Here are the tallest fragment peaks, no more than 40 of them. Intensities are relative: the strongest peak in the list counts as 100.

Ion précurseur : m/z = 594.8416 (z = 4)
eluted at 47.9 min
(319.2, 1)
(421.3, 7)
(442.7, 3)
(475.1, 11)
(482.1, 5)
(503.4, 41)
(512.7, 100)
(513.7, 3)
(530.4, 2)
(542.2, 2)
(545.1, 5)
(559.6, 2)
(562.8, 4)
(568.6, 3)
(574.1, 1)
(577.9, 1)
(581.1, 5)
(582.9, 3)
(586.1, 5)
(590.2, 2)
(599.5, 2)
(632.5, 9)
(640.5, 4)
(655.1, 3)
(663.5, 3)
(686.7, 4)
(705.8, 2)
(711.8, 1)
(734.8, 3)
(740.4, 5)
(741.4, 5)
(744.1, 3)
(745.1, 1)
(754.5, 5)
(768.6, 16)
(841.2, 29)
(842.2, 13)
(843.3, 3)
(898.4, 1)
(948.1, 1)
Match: [+229.1629]-IDREK[+229.1629]PQPIPYVYGSR, 0.99
Modifications: a TMT 6/10/11-plex tag on the N-terminus and a TMT 6/10/11-plex tag on K5
Formula: C103[13C]8H176N26[15N]2O29
Theoretical neutral mass: 2375.3367 Da
Error: +0.2 ppm
Matched intensity: 63%
Bonds covered: 5 of 15
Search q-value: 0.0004
Source protein: Glucose-6-phosphate 1-dehydrogenase X (G6pdx, Q00612)
Protein's organism: Mus musculus
Measured neutral mass: 2375.337 Da
Order not fixed by the main ion series: I1-P8, Y13-R16
Assigned peaks:
421.3  y7++
475.1  b8+++
482.1  y4
512.7  b9+++
581.1  y5
632.5  b12+++
744.1  y6
745.1  y6 iso1
768.6  b9++
841.2  y7
842.2  y7 iso1

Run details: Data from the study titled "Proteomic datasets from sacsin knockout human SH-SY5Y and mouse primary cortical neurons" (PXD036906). Taxon: Mus musculus. Enzyme: trypsin. Fragmentation mode: CID. Fragment masses are of low resolution, good to about 0.5 m/z.